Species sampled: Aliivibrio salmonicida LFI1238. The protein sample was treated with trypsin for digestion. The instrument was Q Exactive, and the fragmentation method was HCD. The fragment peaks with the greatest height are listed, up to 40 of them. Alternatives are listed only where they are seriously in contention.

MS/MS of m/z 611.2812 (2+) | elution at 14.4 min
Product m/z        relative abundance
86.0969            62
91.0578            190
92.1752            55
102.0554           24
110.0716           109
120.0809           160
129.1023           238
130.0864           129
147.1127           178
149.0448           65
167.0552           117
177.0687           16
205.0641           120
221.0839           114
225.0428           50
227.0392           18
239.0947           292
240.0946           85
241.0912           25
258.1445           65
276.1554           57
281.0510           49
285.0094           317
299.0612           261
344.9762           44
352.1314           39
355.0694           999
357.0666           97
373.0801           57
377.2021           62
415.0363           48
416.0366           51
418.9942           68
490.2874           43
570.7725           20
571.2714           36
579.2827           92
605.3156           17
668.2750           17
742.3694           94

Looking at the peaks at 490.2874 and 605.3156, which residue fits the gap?
Gap 115.0282: aspartate (D), residue mass 115.0269.

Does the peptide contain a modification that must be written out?
The answer is yes: oxidation on M1.

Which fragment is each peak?
| m/z | ion |
|---|---|
| 86.10 | imm. L/I |
| 102.06 | imm. E |
| 110.07 | imm. H |
| 120.08 | imm. F |
| 129.10 | y1-H2O |
| 130.09 | y1-NH3 |
| 147.11 | y1 |
| 177.07 | a2 |
| 205.06 | b2 |
| 258.14 | y2-H2O |
| 276.16 | y2 |
| 352.13 | b3 |
| 377.20 | y3 |
| 490.29 | y4 |
| 579.28 | precursor-CH4SO^2+ |
| 605.32 | y5 |
| 668.28 | b6-CH4SO |
| 742.37 | y6 |

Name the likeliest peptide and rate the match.
M[Oxidation]GFQHDLTEK
Confidence in the match: secure

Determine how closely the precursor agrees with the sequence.
Expected m/z 611.2821; deviation -1.4 ppm.

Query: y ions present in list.
y1, y2, y3, y4, y5 and y6.

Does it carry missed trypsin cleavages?
No missed cleavages.

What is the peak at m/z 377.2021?
The peak at m/z 377.2021 is y3: the last 3 residues (TEK), charge 1+.